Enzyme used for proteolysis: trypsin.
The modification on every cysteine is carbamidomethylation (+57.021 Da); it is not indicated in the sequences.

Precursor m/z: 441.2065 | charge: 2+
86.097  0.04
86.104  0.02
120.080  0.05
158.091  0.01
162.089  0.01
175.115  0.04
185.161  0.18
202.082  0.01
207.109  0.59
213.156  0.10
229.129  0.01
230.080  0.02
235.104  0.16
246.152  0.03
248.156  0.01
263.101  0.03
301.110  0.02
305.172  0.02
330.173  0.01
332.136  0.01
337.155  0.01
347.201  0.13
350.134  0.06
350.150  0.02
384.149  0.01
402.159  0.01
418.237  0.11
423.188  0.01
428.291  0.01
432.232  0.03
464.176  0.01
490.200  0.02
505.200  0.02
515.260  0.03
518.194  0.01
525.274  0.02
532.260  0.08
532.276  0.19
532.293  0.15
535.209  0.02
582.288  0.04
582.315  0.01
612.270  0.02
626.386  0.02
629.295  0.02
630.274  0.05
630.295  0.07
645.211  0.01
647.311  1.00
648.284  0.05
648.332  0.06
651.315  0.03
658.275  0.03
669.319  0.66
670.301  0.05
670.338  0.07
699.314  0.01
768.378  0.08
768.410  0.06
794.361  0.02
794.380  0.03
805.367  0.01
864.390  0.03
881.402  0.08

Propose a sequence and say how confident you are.
1) SFDNATAR [0.99]

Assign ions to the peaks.
ion	m/z
y1	175.115
y2	246.152
y3	347.201
y4	418.237
y5	532.276
y6	647.311
y7	794.380
b2	235.104
b3	350.134
b4	464.176
b5	535.209
y1-NH3	158.091
y2-NH3	229.129
y3-NH3	330.173
y5-NH3	515.260
y6-H2O	629.295
y6-NH3	630.295
b5-NH3	518.194
a2	207.109
precursor	881.402
internal FD	263.101
internal DNA	301.110
internal DNAT	402.159
imm(F)	120.080

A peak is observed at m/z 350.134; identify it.
mz=350.134; ion=b3; description=the first 3 residues (SFD), charge 1+

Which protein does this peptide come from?
Chemotaxis protein (BB432_07480, A0AAX0RIZ2, Helicobacter pylori), residues 77 to 84 (shared; other genes: 12).